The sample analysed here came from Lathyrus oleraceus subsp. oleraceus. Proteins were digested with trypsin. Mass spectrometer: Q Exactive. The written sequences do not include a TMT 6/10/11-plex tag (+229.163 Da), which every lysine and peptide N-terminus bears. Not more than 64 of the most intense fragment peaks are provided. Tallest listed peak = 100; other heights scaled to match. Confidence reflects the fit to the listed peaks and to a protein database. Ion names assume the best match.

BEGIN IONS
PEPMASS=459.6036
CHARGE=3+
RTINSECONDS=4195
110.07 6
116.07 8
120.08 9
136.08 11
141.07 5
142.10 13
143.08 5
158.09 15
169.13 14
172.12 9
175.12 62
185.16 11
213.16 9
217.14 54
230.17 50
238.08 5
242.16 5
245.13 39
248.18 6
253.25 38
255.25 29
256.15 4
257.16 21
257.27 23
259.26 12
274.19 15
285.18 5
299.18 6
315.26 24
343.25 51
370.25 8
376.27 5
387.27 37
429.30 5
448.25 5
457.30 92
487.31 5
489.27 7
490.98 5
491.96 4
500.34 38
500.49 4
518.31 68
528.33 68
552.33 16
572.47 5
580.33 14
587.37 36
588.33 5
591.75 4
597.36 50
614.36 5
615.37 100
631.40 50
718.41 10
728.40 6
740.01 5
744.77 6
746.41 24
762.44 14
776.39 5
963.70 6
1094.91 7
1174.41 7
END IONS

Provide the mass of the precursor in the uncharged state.
It comes to 1375.789 Da, via (m/z − 1.00728) × 3.

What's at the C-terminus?
Arginine, R.

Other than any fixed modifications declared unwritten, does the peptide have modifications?
Modifications to report: none.

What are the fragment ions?
y1-NH3 at 158.09; y1 at 175.12; int. LV-CO at 185.16; int. LV at 213.16; int. ML-CO at 217.14; cleaved tag at 230.17; int. ML at 245.13; y2-NH3 at 257.16; y2 at 274.19; a1 at 315.26; b1 at 343.25; y3-NH3 at 370.25; y3 at 387.27; a2 at 429.30; b2 at 457.30; a3 at 500.34; y4 at 518.31; b3 at 528.33; a4 at 587.37; b4-H2O at 597.36; b4 at 615.37; y5 at 631.40; a5 at 718.41; b5-H2O at 728.40; b5 at 746.41; y6 at 762.44

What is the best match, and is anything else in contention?
INASMLMLVR - secure